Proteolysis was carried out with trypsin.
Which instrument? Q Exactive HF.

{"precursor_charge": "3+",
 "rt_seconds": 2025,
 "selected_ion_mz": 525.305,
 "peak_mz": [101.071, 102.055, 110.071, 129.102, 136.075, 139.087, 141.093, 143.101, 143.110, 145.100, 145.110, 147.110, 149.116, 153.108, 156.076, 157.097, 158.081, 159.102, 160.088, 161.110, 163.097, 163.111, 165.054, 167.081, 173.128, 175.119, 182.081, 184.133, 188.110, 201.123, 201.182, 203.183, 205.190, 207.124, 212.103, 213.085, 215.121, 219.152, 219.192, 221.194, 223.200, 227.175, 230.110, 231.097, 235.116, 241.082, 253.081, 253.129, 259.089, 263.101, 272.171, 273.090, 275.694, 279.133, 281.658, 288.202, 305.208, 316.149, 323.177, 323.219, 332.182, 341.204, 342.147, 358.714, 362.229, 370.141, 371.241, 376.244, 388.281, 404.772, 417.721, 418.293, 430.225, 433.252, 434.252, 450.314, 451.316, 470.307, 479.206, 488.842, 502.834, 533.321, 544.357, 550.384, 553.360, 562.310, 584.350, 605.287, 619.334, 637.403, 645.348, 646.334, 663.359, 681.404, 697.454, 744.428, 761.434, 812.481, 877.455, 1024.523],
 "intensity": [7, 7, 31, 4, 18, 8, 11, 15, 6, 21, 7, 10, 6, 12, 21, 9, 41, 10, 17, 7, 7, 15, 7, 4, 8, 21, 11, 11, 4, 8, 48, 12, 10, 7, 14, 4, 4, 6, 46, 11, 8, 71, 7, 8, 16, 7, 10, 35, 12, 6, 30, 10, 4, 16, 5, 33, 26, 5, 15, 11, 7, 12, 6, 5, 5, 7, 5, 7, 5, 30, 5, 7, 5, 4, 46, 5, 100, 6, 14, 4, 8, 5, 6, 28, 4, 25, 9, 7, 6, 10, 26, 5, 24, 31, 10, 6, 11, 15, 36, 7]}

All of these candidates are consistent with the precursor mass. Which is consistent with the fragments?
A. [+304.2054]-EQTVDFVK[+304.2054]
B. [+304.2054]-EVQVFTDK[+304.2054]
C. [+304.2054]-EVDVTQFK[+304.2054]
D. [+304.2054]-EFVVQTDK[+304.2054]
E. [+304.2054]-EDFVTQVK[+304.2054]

Option A.

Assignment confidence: high
Ion assignments: 451.316 is y_1; 434.252 is b_1; 877.455 is b_5; 550.384 is y_2; 645.348 is b_3-H2O; 562.310 is b_2; 663.359 is b_3; 812.481 is y_4; 697.454 is y_3; 101.071 is immonium Q; 102.055 is immonium E; 1024.523 is b_6; 316.149 is internal TVD; 646.334 is b_3-NH3; 275.694 is y_2^2